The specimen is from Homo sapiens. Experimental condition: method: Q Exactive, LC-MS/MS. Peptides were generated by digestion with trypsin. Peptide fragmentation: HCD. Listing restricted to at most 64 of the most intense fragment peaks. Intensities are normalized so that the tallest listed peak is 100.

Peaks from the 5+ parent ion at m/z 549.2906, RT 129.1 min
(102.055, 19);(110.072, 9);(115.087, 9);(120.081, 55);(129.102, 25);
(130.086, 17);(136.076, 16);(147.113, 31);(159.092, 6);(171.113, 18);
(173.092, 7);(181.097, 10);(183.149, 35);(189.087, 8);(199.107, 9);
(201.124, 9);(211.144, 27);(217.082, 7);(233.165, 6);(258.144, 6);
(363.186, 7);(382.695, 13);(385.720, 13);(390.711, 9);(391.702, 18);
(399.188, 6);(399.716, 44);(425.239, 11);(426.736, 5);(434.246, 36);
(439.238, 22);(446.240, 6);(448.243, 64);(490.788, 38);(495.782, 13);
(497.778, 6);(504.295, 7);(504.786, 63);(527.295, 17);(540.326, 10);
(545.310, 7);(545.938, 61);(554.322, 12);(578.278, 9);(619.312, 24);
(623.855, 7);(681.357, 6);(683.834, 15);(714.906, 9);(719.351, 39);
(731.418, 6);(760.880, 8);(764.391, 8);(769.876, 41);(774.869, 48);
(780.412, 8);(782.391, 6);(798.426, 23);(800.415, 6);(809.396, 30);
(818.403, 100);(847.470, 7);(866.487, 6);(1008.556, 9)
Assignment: FGKHGGTIPIVPTAEFQDRISGASEK
Conf.: high, 90%
PTMs: none | Formula: C122H192N34O38 | Precursor error: +1.1 ppm | Backbone bonds with an ion: 12 of 25 | From protein: Glutamate dehydrogenase 1, mitochondrial (GLUD1, P00367) | Protein positions: 478-503 | Organism: Homo sapiens | Precursor neutral mass: 2741.417 Da
Annotation:
(102.055, 19) (imm(E));(110.072, 9) (imm(H));(115.087, 9) (none);(120.081, 55) (imm(F));(129.102, 25) (y1-H2O);
(130.086, 17) (y1-NH3);(136.076, 16) (none);(147.113, 31) (y1);(159.092, 6) (none);(171.113, 18) (int(PT-CO));
(173.092, 7) (y3-H2O²⁺);(181.097, 10) (int(PT-H2O));(183.149, 35) (int(IP-CO));(189.087, 8) (int(SE-CO));(199.107, 9) (int(PT));
(201.124, 9) (int(IS));(211.144, 27) (int(IP));(217.082, 7) (int(SE));(233.165, 6) (none);(258.144, 6) (y2-H2O);
(363.186, 7) (y3);(382.695, 13) (none);(385.720, 13) (none);(390.711, 9) (b8-H2O²⁺);(391.702, 18) (none);
(399.188, 6) (int(PTAE));(399.716, 44) (b8²⁺);(425.239, 11) (none);(426.736, 5) (none);(434.246, 36) (none);
(439.238, 22) (b9-H2O²⁺);(446.240, 6) (none);(448.243, 64) (b9²⁺);(490.788, 38) (none);(495.782, 13) (b10-H2O²⁺);
(497.778, 6) (none);(504.295, 7) (none);(504.786, 63) (b10²⁺);(527.295, 17) (none);(540.326, 10) (none);
(545.310, 7) (b11-H2O²⁺);(545.938, 61) (y15³⁺);(554.322, 12) (b11²⁺);(578.278, 9) (y6);(619.312, 24) (y11²⁺);
(623.855, 7) (none);(681.357, 6) (none);(683.834, 15) (y12²⁺);(714.906, 9) (none);(719.351, 39) (y13²⁺);
(731.418, 6) (none);(760.880, 8) (none);(764.391, 8) (none);(769.876, 41) (y14²⁺);(774.869, 48) (none);
(780.412, 8) (b8-H2O);(782.391, 6) (none);(798.426, 23) (b8);(800.415, 6) (none);(809.396, 30) (y15-H2O²⁺);
(818.403, 100) (y15²⁺);(847.470, 7) (y8);(866.487, 6) (none);(1008.556, 9) (b10)